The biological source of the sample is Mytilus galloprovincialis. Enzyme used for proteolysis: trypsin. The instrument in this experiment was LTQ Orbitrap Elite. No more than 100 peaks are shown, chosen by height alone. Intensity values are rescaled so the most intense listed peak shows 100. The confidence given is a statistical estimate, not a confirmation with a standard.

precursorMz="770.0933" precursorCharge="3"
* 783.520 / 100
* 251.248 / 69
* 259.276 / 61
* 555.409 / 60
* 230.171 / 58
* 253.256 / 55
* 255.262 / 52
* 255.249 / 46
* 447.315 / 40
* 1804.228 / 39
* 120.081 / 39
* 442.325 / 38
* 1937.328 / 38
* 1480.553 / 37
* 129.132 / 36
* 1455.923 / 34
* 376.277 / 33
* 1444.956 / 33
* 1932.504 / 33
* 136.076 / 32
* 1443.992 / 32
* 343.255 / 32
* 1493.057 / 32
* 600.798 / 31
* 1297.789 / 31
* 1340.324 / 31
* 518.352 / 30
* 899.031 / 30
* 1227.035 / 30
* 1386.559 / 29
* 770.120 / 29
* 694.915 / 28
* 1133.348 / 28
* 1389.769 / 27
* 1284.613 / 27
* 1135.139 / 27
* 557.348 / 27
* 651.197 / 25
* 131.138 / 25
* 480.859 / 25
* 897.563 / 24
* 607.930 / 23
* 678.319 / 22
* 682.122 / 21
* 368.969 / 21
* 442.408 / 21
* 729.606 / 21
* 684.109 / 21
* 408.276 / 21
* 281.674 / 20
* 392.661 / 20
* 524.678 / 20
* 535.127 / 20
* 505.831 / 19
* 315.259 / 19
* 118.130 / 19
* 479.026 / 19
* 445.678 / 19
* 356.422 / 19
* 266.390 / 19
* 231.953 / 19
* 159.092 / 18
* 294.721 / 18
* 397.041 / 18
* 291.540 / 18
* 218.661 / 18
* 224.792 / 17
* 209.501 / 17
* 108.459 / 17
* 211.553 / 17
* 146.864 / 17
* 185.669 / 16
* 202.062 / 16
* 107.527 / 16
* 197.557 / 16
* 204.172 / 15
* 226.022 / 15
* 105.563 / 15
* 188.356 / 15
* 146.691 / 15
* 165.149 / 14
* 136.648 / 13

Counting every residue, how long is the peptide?
16 residues long.

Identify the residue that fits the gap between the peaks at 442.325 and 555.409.
The match is leucine or isoleucine (L/I): gap 113.084, residue mass 113.084.

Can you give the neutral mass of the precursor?
That works out to 2307.258 Da: (m/z − 1.00728) × 3.

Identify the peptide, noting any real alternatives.
[TMT6plex]-LVILDNYDNVSEWAAK[TMT6plex], high

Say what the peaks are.
129.132 (reporter) | 131.138 (reporter) | 136.076 (imm(Y)) | 159.092 (imm(W)) | 230.171 (intact tag) | 315.259 (a(1)) | 343.255 (b(1)) | 376.277 (y(1)) | 442.325 (b(2)) | 447.315 (y(2)) | 518.352 (y(3)) | 555.409 (b(3)) | 783.520 (b(5)) | 897.563 (b(6))